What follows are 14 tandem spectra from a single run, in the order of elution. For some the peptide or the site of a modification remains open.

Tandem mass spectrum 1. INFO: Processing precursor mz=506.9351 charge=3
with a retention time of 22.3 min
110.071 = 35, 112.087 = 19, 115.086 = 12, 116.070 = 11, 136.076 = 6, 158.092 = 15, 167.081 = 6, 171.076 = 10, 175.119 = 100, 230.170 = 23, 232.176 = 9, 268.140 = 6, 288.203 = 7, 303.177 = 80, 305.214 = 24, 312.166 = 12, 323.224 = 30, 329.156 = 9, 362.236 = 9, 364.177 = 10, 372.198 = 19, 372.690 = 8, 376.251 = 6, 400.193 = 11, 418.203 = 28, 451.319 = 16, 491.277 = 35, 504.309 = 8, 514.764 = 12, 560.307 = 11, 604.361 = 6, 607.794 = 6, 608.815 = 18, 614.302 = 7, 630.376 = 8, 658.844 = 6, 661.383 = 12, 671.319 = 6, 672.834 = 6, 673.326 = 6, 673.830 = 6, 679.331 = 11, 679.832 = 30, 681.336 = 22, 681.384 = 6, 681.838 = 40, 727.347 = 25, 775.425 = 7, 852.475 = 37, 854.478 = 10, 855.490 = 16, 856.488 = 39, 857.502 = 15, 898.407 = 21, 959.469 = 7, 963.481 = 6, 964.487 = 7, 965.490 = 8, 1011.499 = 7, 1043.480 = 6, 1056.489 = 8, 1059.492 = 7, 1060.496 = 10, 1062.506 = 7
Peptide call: [TMTpro]-GEIGNP[Oxidation]GRDGAR, more likely than not, 75%
Peak annotations:
y1 175.119
y3 303.177
b2 491.277
y4 418.203
y7-NH3 727.347
tag ion 305.214
y9-NH3 898.407
immonium R-NH3 112.087
b9²⁺ 608.815
y1-NH3 158.092
b4 661.383
y10²⁺ 514.764
y4-H2O 400.193
internal P[Oxidation]G 171.076
y7-NH3²⁺ 364.177
internal GRD 329.156
b1 362.236
y7²⁺ 372.690
y10-NH3 1011.499
y6-NH3 614.302
b5 775.425
b3 604.361

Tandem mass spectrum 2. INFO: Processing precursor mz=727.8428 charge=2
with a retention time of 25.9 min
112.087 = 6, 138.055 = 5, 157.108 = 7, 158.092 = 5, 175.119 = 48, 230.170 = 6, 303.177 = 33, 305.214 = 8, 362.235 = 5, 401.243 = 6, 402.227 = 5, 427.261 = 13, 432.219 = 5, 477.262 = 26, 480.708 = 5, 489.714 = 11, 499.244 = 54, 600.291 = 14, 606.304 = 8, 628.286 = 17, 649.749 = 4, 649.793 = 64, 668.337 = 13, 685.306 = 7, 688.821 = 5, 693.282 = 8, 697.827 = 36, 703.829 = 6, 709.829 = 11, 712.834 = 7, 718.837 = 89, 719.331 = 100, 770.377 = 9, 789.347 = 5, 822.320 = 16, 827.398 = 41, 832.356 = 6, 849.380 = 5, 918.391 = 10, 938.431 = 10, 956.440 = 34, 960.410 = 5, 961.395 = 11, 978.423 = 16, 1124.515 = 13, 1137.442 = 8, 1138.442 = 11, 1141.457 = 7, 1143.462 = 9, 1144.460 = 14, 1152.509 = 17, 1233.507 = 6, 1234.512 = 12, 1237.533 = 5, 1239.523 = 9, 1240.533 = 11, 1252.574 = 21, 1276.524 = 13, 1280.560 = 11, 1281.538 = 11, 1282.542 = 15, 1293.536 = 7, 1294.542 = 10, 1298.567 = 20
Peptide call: [TMTpro]-GDEGPPGSEGAR with a sodium ion in place of a proton (+21.982 Da); the site is not settled, highly likely, 90%
Peak annotations:
prec-NH3²⁺ 719.331
prec-H2O²⁺ 718.837
b2 499.244
y1 175.119
y9 827.398
y10 956.440
y3 303.177
a11 1252.574
b3 628.286
b9 1152.509
a3 600.291
a9 1124.515
b11 1280.560
y10-H2O 938.431
y8 770.377
tag ion 305.214
y1-H2O 157.108
b4 685.306
immonium R-NH3 112.087
y1-NH3 158.092
b1 362.235
y4 432.219

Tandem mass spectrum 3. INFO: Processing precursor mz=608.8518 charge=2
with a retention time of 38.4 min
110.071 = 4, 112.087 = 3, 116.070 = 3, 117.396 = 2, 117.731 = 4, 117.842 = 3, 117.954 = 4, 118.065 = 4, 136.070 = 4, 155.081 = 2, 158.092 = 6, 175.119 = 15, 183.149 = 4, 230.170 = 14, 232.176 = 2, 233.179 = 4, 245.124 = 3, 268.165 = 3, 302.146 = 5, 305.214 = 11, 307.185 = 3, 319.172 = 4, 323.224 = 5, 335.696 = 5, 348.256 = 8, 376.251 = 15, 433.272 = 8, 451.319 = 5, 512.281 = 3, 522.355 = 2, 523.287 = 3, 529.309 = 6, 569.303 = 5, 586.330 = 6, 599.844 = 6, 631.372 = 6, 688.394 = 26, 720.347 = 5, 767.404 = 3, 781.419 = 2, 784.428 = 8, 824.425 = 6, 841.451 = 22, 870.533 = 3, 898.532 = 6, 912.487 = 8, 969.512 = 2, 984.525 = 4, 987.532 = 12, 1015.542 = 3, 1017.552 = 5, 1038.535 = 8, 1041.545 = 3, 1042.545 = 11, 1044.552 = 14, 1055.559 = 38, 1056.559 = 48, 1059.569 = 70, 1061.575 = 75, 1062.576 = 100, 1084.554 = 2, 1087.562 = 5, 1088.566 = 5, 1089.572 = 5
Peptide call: [TMTpro]-AGPTGPIGSR, almost certain, 99%
Modifications: a TMTpro tag on the N-terminus
Bond coverage: 6 of 9
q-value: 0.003
Specificity: one end was not made by the enzyme
Peak annotations:
b5 688.394
y9 841.451
y1 175.119
b1 376.251
tag ion 305.214
b2 433.272
y8 784.428
a1 348.256
y6 586.330
b4 631.372
y1-NH3 158.092
b7 898.532
y9-NH3 824.425
y5 529.309
prec-H2O²⁺ 599.844
y6-NH3 569.303
y3-NH3 302.146
y3 319.172
internal PTGPIG 523.287
immonium R-NH3 112.087
a7 870.533
y2-NH3 245.124
y8-NH3 767.404
internal GPI 268.165
y5-NH3 512.281

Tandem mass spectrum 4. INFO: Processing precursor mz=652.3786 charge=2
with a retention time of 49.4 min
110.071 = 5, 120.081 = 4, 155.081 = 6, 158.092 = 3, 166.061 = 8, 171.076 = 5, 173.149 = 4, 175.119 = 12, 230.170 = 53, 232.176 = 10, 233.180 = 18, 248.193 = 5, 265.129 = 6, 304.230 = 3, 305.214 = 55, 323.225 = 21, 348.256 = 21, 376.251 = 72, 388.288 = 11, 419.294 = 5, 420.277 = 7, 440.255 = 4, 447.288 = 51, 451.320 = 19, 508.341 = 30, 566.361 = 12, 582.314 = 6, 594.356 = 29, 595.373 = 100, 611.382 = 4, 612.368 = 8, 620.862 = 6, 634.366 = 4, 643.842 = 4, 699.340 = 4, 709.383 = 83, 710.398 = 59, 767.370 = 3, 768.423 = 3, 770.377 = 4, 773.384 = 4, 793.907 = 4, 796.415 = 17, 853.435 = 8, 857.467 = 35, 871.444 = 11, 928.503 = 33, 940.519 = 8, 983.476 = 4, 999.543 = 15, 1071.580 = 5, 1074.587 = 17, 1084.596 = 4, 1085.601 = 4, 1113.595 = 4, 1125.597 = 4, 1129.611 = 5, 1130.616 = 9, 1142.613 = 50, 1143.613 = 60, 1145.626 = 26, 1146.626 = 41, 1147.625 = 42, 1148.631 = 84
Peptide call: [TMTpro]-AAFN[Deamidated]SGK[TMTpro], almost certain, 99%
Modifications: a TMTpro tag on the N-terminus, deamidation on N4 and a TMTpro tag on K7
Bond coverage: 6 of 6
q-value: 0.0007
Peak annotations:
y3 595.373
b4 709.383
b1 376.251
y4 710.398
tag ion 305.214
b2 447.288
y5 857.467
y6 928.503
y2 508.341
b3 594.356
a1 348.256
y1 451.320
b5 796.415
a3 566.361
b6 853.435
a2 419.294
immonium F 120.081
a5 768.423

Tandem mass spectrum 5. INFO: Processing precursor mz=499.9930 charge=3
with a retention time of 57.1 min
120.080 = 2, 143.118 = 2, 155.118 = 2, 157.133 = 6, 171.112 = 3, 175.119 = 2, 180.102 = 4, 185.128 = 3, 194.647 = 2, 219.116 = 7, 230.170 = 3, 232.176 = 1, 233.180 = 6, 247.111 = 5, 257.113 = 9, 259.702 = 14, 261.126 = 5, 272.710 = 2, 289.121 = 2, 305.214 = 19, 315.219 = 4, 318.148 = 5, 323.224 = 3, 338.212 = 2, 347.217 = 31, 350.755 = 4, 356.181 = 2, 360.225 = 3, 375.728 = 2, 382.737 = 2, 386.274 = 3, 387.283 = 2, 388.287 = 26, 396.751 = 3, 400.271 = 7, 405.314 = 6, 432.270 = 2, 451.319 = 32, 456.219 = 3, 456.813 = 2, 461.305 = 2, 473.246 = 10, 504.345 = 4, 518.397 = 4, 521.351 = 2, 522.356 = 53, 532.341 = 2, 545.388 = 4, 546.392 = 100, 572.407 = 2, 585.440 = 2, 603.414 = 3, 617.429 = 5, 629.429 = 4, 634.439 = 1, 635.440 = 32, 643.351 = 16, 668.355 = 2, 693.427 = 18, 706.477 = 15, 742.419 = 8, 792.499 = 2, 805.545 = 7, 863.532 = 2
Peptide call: K[TMTpro]LM[Oxidation]VALAK[TMTpro], more likely than not, 80%; else [TMTpro]-KLM[Oxidation]VALAK[TMTpro], less likely, 5%
Peak annotations (first sequence):
b2 546.392
y2 522.356
y1 451.319
y3 635.440
b3²⁺ 347.217
tag ion 305.214
b3 693.427
y4 706.477
internal M[Oxidation]V-CO 219.116
y5 805.545
internal AL-CO 157.133
a1 405.314
y3-H2O 617.429
internal M[Oxidation]VA 318.148
internal LM[Oxidation] 261.126
internal M[Oxidation]V 247.111
a2 518.397
b3-CH4SO 629.429
y2-H2O 504.345
internal VA 171.112
internal AL 185.128
b4²⁺ 396.751
b5²⁺ 432.270
internal VA-CO 143.118
b5 863.532
b3-H2O²⁺ 338.212
b4 792.499

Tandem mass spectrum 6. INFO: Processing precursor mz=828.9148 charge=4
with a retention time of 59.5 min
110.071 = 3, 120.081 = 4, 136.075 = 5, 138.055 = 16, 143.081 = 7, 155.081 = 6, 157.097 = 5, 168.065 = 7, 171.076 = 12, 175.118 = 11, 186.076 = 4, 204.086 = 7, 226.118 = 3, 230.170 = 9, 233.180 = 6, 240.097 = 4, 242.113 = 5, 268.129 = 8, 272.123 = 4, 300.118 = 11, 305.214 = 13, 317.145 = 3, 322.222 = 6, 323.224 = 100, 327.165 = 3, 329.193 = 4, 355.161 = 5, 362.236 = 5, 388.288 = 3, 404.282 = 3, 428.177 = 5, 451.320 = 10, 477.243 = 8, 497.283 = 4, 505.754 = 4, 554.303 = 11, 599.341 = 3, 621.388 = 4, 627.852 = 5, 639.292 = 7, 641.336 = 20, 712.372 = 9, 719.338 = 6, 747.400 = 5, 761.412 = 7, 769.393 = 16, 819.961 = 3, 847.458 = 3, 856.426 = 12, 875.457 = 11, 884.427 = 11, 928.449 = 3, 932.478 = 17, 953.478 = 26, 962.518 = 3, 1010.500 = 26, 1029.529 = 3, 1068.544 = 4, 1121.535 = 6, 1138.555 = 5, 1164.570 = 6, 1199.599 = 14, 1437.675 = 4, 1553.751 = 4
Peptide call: [TMTpro]-GHRGFSGLQ[Deamidated]GPPGPPGSPGEQGPSGASGPAGPR, more likely than not, 70%; else [TMTpro]-GHRGFSGLQGPPGPPGSPGEQGPSGASGPAGPR as its M+1 isotope, less likely, 10%; else [TMTpro]-GHRGFSGLQGPPGPPGSPGEQ[Deamidated]GPSGASGPAGPR, less likely, 10%
Peak annotations (first sequence):
y11 953.478
y12 1010.500
y7 641.336
y9 769.393
tag ion 305.214
y10 856.426
y6 554.303
y1 175.118
y8 712.372
y11²⁺ 477.243
y13-NH3 1121.535
internal PGS 242.113
y13 1138.555
b1 362.236
y3 329.193
y12²⁺ 505.754
y5 497.283
immonium F 120.081
immonium H 110.071
internal GPA 226.118

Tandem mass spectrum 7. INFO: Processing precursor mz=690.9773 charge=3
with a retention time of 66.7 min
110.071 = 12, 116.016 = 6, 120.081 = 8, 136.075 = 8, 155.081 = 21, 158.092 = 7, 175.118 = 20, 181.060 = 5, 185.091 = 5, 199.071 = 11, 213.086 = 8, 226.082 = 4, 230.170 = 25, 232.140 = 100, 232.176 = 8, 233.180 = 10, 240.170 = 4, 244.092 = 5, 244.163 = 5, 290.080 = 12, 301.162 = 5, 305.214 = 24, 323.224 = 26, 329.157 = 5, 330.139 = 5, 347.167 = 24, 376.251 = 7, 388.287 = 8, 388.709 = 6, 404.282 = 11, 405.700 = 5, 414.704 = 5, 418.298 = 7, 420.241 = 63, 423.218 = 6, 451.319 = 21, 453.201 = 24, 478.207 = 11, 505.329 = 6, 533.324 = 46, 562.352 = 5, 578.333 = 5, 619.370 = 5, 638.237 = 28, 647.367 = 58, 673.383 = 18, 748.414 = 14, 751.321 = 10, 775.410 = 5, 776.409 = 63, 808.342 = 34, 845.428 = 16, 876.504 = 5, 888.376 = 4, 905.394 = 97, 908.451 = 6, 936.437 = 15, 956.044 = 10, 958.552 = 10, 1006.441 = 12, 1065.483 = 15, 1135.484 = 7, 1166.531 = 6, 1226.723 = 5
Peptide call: [TMTpro]-DINEC[Carbamidomethyl]ETPGIC[Carbamidomethyl]MN[Deamidated]GR, almost certain, 99%
Modifications: a TMTpro tag on the N-terminus, carbamidomethylation on C5, carbamidomethylation on C11 and deamidation on N13
Bond coverage: 14 of 14
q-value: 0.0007
Peak annotations:
y2 232.140
y8 905.394
b4 776.409
b1 420.241
b3 647.367
b2 533.324
y7 808.342
y5 638.237
tag ion 305.214
y3 347.167
y8²⁺ 453.201
internal PG 155.081
y1 175.118
b5 936.437
b6 1065.483
a4 748.414
y9 1006.441
internal EC[Carbamidomethyl] 290.080
y4 478.207
y6 751.321
y1-NH3 158.092
y10 1135.484
a5 908.451
a2 505.329
b7 1166.531
y3-H2O 329.157
a3 619.370
internal NE 244.092
y3-NH3 330.139
internal NE-H2O 226.082
y8-NH3 888.376

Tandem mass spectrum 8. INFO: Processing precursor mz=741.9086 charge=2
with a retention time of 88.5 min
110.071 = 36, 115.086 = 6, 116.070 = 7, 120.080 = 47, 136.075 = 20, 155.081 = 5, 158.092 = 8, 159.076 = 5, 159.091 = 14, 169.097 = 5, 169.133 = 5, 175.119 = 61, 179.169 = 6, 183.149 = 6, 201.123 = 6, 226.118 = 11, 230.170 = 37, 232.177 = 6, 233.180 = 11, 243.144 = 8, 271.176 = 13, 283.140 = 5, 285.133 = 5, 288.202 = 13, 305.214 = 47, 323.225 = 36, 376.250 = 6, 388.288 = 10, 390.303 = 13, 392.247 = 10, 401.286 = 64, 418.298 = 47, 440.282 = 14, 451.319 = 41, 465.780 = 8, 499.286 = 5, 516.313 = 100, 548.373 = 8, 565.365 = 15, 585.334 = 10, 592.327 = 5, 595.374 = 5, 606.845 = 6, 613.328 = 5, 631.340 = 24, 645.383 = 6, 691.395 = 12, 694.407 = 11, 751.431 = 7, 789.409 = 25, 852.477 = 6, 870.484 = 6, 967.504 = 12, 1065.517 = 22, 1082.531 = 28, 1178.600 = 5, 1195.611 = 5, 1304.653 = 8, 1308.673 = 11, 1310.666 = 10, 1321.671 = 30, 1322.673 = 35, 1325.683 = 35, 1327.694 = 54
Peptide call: [TMTpro]-IFEGTN[Deamidated]DILR, almost certain, 99%
Modifications: a TMTpro tag on the N-terminus and deamidation on N6
Bond coverage: 9 of 9
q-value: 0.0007
Peak annotations:
y4 516.313
y3 401.286
y1 175.119
immonium F 120.080
b1 418.298
tag ion 305.214
b7 1082.531
y7 789.409
y5 631.340
y9 1065.517
b2 565.365
y2-NH3 271.176
a1 390.303
y2 288.202
b6 967.504
b3 694.407
y1-NH3 158.092
b4 751.431
b5 852.477
y4-NH3 499.286
y5-H2O 613.328
b8 1195.611
internal GT 159.076

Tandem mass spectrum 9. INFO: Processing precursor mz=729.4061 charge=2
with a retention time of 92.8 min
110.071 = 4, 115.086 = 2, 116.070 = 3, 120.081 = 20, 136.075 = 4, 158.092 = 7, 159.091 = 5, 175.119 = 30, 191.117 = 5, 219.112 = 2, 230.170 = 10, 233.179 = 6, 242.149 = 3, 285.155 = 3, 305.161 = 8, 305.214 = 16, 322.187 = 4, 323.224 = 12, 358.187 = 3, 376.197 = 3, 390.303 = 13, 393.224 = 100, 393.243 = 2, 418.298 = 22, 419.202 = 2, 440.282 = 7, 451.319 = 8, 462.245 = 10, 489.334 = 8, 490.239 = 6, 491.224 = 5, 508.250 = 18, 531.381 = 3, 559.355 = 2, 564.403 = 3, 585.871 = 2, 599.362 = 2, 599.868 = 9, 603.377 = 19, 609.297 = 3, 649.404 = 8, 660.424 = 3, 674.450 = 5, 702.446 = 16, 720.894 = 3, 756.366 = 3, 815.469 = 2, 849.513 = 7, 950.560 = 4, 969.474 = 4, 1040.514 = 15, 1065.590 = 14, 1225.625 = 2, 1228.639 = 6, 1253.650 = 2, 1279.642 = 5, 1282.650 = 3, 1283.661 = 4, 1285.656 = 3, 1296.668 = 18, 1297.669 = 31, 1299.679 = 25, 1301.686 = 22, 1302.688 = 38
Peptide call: [TMTpro]-IANVFTN[Deamidated]AFR, almost certain, 99%
Modifications: a TMTpro tag on the N-terminus and deamidation on N7
Bond coverage: 9 of 9
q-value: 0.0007
Peak annotations:
y3 393.224
y1 175.119
b1 418.298
immonium F 120.081
b3 603.377
y4 508.250
b4 702.446
tag ion 305.214
y9 1040.514
b7 1065.590
a1 390.303
y2-NH3 305.161
b2 489.334
b5 849.513
y1-NH3 158.092
y4-H2O 490.239
y4-NH3 491.224
a4 674.450
internal AF-CO 191.117
y2 322.187
y8 969.474
b6 950.560
internal ANV 285.155
y3-NH3 376.197
prec-NH3²⁺ 720.894
y5 609.297
y6 756.366
internal AF 219.112

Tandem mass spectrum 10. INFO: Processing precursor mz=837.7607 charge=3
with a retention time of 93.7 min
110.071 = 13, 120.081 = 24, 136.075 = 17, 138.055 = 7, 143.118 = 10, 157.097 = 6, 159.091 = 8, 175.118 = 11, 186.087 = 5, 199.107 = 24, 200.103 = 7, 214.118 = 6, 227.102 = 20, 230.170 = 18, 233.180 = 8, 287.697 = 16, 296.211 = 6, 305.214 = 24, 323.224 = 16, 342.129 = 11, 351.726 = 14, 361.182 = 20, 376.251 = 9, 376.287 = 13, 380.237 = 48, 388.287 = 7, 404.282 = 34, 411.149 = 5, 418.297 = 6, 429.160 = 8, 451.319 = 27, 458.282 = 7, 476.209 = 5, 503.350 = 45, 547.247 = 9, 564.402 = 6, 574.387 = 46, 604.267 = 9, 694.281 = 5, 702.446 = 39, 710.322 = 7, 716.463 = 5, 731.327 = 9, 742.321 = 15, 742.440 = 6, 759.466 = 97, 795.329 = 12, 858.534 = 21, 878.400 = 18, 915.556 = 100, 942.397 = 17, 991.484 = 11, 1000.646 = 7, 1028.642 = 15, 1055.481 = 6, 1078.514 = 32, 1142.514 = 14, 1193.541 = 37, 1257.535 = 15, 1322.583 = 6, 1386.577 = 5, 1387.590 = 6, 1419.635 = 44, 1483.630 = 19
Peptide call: [TMTpro]-VVAQGVGIPEDSIFTM[Oxidation]ADRGE, almost certain, 99%
Modifications: a TMTpro tag on the N-terminus and oxidation on M16
Bond coverage: 18 of 20
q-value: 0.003
Specificity: one end was not made by the enzyme
Peak annotations:
b7 915.556
b5 759.466
b3 574.387
b2 503.350
y13-CH4SO 1419.635
b4 702.446
y11-CH4SO 1193.541
b1 404.282
y10-CH4SO 1078.514
immonium F 120.081
internal PE-CO 199.107
tag ion 305.214
b6 858.534
y3 361.182
internal PE 227.102
y13 1483.630
y8-CH4SO 878.400
y8 942.397
y11 1257.535
b8 1028.642
y13²⁺ 742.321
y10 1142.514
a1 376.287
y7 795.329
internal PED 342.129
y9-CH4SO 991.484
y7-CH4SO 731.327
y5 547.247
internal PEDS 429.160
internal AQ 200.103
y13-CH4SO²⁺ 710.322
a8 1000.646
internal GV 157.097
y12 iso1 1387.590
y12-CH4SO 1322.583
y9 1055.481
internal GVG 214.118
b5-NH3 742.440
y12 1386.577
y4 476.209
y6 694.281
internal QG 186.087

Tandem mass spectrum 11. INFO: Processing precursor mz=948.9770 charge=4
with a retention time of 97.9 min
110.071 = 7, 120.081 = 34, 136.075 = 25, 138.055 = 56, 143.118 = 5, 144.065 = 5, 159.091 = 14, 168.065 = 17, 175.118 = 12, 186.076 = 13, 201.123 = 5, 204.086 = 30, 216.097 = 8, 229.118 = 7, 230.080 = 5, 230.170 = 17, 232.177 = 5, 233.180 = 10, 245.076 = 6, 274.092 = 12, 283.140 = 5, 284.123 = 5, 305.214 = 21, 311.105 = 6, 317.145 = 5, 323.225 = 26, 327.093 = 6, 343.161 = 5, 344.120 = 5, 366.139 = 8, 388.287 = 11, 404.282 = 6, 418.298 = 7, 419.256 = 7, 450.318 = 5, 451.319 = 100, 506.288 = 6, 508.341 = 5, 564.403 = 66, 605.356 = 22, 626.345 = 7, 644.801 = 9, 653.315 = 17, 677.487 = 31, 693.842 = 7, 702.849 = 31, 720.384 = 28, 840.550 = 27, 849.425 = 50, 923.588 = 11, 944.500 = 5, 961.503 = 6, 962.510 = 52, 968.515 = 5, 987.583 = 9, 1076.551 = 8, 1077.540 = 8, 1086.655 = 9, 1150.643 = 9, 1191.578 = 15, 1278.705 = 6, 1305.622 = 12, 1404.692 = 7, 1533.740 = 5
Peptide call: [TMTpro]-NSVDELNN[Deamidated]NVEAVSQTSSSSFQYM[Oxidation]YLLK[TMTpro], about even, 60%; else [TMTpro]-NSVDELN[Deamidated]NNVEAVSQTSSSSFQYM[Oxidation]YLLK[TMTpro], less likely, 35%
Peak annotations (first sequence):
y1 451.319
y2 564.403
b6 962.510
b5 849.425
immonium F 120.081
y3 677.487
b4 720.384
y4 840.550
immonium Y 136.075
b3 605.356
tag ion 305.214
b8 1191.578
b9 1305.622
y5-CH4SO 923.588
y6 1150.643
y5 987.583
y6-CH4SO 1086.655
b7 1076.551
internal SQ 216.097
b10 1404.692
b1 419.256
internal VE 229.118
internal DE 245.076
b2 506.288
internal YM[Oxidation] 311.105
y7 1278.705
b11 1533.740
internal NN[Deamidated]N 344.120
internal VE-CO 201.123
internal LNN[Deamidated] 343.161
internal SQT 317.145
b6-H2O 944.500

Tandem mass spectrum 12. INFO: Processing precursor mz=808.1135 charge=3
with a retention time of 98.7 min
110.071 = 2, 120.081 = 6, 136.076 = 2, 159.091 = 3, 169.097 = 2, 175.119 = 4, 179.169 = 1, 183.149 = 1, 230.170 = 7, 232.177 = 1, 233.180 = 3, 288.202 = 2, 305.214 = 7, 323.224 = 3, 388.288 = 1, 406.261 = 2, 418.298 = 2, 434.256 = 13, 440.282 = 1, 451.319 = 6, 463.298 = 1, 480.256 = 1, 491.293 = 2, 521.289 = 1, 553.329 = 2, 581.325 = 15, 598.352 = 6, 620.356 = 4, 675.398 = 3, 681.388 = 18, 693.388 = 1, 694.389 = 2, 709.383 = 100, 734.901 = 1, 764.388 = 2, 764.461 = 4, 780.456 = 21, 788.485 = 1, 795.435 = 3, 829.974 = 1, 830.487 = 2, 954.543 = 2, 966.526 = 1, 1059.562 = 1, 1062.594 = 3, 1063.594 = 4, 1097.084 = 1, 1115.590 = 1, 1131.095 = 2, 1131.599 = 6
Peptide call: [TMTpro]-WGTDE[Methyl]EK[TMTpro]FITIFGTR, less likely, 20%; else [TMTpro]-WGTDEE[Methyl]K[TMTpro]FITIFGTR, less likely, 20%
Peak annotations (first sequence):
tag ion 305.214
immonium F 120.081
y1 175.119
immonium W 159.091
b1 491.293
b4 764.388
y8 954.543
y6 694.389
a1 463.298
b7²⁺ 734.901
y4 480.256
y14²⁺ 966.526
y11²⁺ 829.974

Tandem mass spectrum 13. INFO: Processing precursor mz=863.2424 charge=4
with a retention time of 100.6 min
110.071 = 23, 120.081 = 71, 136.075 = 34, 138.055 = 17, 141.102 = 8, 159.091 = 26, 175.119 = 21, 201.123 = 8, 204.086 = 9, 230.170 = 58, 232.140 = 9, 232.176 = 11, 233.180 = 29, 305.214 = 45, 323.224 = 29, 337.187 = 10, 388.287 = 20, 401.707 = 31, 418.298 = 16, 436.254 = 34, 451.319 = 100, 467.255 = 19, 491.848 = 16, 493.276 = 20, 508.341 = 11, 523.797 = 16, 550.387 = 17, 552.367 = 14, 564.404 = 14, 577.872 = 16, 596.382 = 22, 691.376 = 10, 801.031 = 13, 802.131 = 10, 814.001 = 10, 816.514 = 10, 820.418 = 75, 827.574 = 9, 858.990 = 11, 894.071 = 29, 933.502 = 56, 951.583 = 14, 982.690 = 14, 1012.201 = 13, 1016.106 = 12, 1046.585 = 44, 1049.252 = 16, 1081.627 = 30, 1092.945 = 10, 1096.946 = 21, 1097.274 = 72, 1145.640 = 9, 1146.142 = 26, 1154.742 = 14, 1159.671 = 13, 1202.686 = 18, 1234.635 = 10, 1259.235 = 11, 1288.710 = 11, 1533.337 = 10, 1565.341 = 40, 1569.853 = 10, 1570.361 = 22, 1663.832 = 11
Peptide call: none found

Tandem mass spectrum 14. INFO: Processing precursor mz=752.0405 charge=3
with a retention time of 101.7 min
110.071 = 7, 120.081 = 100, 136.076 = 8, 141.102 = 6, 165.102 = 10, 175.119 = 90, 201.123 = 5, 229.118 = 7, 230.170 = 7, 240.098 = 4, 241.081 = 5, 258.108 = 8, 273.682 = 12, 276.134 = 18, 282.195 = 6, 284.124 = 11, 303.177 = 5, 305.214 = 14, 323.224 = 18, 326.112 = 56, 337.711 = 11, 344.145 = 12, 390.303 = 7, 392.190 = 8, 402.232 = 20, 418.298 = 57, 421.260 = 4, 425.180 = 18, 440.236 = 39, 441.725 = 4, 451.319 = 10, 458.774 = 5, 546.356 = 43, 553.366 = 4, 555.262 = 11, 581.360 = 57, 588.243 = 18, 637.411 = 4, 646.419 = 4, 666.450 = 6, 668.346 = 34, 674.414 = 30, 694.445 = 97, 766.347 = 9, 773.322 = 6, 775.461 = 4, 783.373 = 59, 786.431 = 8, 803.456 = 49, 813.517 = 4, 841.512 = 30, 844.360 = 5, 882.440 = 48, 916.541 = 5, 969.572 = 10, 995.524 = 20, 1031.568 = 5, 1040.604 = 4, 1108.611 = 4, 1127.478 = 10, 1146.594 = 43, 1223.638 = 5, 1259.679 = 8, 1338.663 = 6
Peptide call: [TMTpro]-LYIFQASPADAGQYVC[Trioxidation]R, highly likely, 90%
Modifications: a TMTpro tag on the N-terminus and trioxidation on C16
Bond coverage: 13 of 16
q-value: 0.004
Peak annotations:
immonium F 120.081
b3 694.445
y1 175.119
b2 581.360
b1 418.298
y2 326.112
b4 841.512
internal FQ 276.134
y4 588.243
y3 425.180
tag ion 305.214
internal PAD 284.124
b5 969.572
y10 1127.478
immonium Y 136.076
internal ADA 258.108
a1 390.303
y6 773.322
a3 666.450
y7 844.360
a2 553.366
b6 1040.604
a4 813.517

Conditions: The sample was obtained from Homo sapiens. Cleavage enzyme: trypsin. MS instrument: Orbitrap Exploris 480 | fragmentation: HCD.